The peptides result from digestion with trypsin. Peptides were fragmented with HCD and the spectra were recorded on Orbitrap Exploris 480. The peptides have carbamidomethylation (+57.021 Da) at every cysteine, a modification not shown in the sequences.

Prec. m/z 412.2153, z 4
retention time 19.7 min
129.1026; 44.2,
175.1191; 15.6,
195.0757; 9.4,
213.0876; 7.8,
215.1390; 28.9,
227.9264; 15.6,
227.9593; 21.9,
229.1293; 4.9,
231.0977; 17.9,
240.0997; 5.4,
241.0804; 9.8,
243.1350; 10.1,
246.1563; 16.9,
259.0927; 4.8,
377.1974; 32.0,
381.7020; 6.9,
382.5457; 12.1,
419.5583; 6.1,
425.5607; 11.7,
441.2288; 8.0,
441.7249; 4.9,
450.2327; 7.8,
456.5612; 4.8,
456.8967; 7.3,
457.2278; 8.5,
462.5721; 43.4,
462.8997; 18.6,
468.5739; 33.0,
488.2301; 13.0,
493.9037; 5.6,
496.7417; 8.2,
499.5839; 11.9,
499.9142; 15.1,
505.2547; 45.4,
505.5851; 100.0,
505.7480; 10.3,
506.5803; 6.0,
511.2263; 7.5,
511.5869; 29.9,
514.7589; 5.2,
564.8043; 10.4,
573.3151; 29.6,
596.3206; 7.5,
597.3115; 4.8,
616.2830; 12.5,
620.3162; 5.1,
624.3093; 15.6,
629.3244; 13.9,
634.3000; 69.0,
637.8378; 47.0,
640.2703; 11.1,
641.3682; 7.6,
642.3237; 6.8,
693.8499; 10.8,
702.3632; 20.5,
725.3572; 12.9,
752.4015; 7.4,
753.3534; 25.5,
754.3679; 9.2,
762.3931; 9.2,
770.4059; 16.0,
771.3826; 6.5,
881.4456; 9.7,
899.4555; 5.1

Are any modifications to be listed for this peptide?
Negative.

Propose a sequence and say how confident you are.
LEEEGRGLKEQMAR (confident, 99%)

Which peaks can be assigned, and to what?
y1	175.1191
a2	215.1390
y2-NH3	229.1293
internal EE-CO	231.0977
internal EE-H2O	241.0804
b2	243.1350
y2	246.1563
internal EE	259.0927
y3	377.1974
y6++	381.7020
y10+++	382.5457
y11+++	425.5607
y12+++	468.5739
y4-NH3	488.2301
y4	505.2547
y13+++	511.5869
y10-NH3++	564.8043
y10++	573.3151
y5-H2O	616.2830
y11-NH3++	629.3244
y5	634.3000
y11++	637.8378
y12-NH3++	693.8499
y12++	702.3632
b7-H2O	753.3534
y6	762.3931

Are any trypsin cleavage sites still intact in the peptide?
Missed sites: 2, after R6 and K9.

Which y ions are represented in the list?
y1, y2, y3, y4, y5, y6, y10, y11, y12 and y13.

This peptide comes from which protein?
Glial fibrillary acidic protein (Gfap, A0AAX6RIU8, Heterocephalus glaber), residues 331 to 344; it is shared, with other genes numbering 1.

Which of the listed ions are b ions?
b2.